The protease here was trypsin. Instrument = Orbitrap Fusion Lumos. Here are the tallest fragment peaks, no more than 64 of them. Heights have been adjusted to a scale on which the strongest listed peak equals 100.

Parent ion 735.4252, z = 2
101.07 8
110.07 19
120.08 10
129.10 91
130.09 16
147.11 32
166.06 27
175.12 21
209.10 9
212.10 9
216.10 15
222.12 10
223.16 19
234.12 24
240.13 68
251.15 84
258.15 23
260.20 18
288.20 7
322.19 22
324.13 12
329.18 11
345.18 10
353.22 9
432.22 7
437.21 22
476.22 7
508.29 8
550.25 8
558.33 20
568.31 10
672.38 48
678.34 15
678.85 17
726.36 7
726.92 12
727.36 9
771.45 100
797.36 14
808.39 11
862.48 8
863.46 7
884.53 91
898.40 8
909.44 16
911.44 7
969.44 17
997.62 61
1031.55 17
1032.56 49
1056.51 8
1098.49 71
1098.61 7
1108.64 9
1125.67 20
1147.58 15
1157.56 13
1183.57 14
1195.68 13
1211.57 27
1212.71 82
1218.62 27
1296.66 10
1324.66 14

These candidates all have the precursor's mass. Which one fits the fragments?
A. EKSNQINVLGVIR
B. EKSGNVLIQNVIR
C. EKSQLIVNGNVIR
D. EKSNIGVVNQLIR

The peptide is EKSQLIVNGNVIR (C). b and y ions that find a matching peak: 6 for A, 6 for B, 11 for C and 6 for D.

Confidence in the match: 99%
Assigned peaks: 175.12: y1 | 288.20: y2 | 558.33: y5 | 672.38: y6 | 771.45: y7 | 884.53: y8 | 997.62: y9 | 1125.67: y10 | 1212.71: y11 | 258.15: b2 | 345.18: b3 | 1108.64: y10-NH3 | 1195.68: y11-NH3 | 240.13: b2-H2O | 568.31: b5-H2O | 329.18: int(SQL) | 101.07: imm(Q)